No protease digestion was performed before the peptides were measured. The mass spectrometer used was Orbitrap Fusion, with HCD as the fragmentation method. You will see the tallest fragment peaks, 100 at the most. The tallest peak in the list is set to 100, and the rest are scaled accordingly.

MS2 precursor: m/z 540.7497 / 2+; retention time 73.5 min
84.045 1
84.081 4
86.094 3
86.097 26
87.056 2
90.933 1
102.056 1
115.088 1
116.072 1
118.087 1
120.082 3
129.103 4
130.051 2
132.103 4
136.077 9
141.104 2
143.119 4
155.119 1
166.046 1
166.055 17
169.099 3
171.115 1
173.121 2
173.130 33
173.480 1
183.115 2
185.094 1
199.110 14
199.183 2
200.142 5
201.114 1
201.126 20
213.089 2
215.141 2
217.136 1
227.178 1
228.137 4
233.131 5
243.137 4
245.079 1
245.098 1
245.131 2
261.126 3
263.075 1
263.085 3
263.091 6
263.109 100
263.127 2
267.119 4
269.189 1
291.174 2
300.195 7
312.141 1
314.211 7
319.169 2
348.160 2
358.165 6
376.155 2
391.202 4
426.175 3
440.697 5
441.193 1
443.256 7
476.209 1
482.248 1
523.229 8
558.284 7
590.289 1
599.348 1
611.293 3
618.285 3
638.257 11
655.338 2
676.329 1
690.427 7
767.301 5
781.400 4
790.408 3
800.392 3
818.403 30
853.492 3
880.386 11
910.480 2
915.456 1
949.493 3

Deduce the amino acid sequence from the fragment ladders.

For precursor m/z 540.7497 and charge 2+: neutral mass 1079.485 Da.

y ladder (C-terminus first), start = water + proton (19.018):
y1 166.055: +147.037 = M(+15.99)
y2 263.109: +97.054 = P
y3 426.175: +163.066 = Y
y4 523.229: +97.054 = P
y5 638.257: +115.028 = D
y6 767.301: +129.044 = E
y7 880.386: +113.085 = L/I
From the last y ion to the whole peptide (MH+): 200.11 = maybe L/I + S, or T + V; order not shown

The b-ion series, read from the N-terminus, with a start of 1.007 (one proton):
b2 201.126: +200.119 = maybe L/I + S, or T + V; order not shown
b3 314.211: +113.085 = L/I
b4 443.256: +129.045 = E
b5 558.284: +115.028 = D
b6 655.338: +97.054 = P
b7 818.403: +163.065 = Y
b8 915.456: +97.053 = P
Remaining mass between the last b ion and MH+ - H2O: 147.03 = M(+15.99)

Putting the steps together: [gap 200.119]LEDPYPM(+15.99). This is not a full sequence. Leu and Ile weigh the same, so both are written L.

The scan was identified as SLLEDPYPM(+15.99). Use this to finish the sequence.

- SL: calculated 200.116, observed 200.119
Total: 1079.485 Da calculated, 1079.485 Da from the precursor.

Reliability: confident
Ions assigned:
| m/z | ion |
|---|---|
| 84.045 | imm(E-H2O) |
| 86.097 | imm(L/I) |
| 102.056 | imm(E) |
| 136.077 | imm(Y) |
| 166.055 | y1 |
| 173.130 | a2 |
| 183.115 | b2-H2O |
| 185.094 | internal DP-CO |
| 199.110 | y2-CH4SO |
| 199.183 | internal LL-CO |
| 201.126 | b2 |
| 213.089 | internal DP |
| 215.141 | internal LE-CO |
| 227.178 | internal LL |
| 233.131 | internal PY-CO |
| 243.137 | internal LE |
| 245.079 | internal ED |
| 245.098 | y2-H2O |
| 261.126 | internal PY |
| 263.109 | y2 |
| 314.211 | b3 |
| 358.165 | internal LED |
| 376.155 | internal DPY |
| 426.175 | y3 |
| 443.256 | b4 |
| 523.229 | y4 |
| 558.284 | b5 |
| 638.257 | y5 |
| 655.338 | b6 |
| 767.301 | y6 |
| 790.408 | a7 |
| 800.392 | b7-H2O |
| 818.403 | b7 |
| 880.386 | y7 |
| 915.456 | b8 |